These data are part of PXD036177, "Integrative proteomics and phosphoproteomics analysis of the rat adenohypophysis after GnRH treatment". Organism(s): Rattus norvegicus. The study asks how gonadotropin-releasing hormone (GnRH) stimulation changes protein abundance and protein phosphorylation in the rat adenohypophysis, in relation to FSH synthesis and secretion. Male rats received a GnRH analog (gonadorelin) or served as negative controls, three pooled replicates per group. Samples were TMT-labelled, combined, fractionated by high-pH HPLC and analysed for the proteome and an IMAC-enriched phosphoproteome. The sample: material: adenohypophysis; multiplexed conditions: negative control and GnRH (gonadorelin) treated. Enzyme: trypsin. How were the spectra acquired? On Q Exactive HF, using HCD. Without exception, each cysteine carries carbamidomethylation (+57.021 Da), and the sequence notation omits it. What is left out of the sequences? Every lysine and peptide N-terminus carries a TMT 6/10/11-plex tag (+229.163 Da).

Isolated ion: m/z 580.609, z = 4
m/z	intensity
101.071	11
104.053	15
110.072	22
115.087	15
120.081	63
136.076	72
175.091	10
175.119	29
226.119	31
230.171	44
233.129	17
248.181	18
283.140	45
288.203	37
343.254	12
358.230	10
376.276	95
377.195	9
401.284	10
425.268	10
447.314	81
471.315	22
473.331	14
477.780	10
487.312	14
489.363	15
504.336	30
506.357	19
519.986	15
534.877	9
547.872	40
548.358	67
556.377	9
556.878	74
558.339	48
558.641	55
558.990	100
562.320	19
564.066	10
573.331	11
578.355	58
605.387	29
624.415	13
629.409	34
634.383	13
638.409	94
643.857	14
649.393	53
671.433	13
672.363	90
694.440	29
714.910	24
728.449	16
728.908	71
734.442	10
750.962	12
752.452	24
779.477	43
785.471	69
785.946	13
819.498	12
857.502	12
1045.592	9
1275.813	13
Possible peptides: {"KLTPITYPQGLAMAK": "99%"}
Formula: C99[13C]12H186N21[15N]3O26S
Monoisotopic mass: 2318.4004 Da
Matched intensity: 41%
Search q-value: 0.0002
Peak annotations:
101.071	11	imm. Q
104.053	15	imm. M
110.072	22	unknown
115.087	15	unknown
120.081	63	unknown
136.076	72	imm. Y
175.091	10	unknown
175.119	29	unknown
226.119	31	unknown
230.171	44	whole tag
233.129	17	unknown
248.181	18	unknown
283.140	45	internal PQG
288.203	37	unknown
343.254	12	unknown
358.230	10	unknown
376.276	95	y1
377.195	9	unknown
401.284	10	b3^2
425.268	10	unknown
447.314	81	y2
471.315	22	unknown
473.331	14	unknown
477.780	10	unknown
487.312	14	unknown
489.363	15	unknown
504.336	30	unknown
506.357	19	b5^2
519.986	15	unknown
534.877	9	unknown
547.872	40	b6-H2O^2
548.358	67	unknown
556.377	9	unknown
556.878	74	b6^2
558.339	48	unknown
558.641	55	unknown
558.990	100	unknown
562.320	19	unknown
564.066	10	unknown
573.331	11	unknown
578.355	58	y3
605.387	29	unknown
624.415	13	unknown
629.409	34	b7-H2O^2
634.383	13	unknown
638.409	94	b7^2
643.857	14	unknown
649.393	53	y4
671.433	13	unknown
672.363	90	unknown
694.440	29	unknown
714.910	24	unknown
728.449	16	unknown
728.908	71	unknown
734.442	10	unknown
750.962	12	b9^2
752.452	24	unknown
779.477	43	b10^2
785.471	69	unknown
785.946	13	unknown
819.498	12	y6
857.502	12	unknown
1045.592	9	unknown
1275.813	13	b7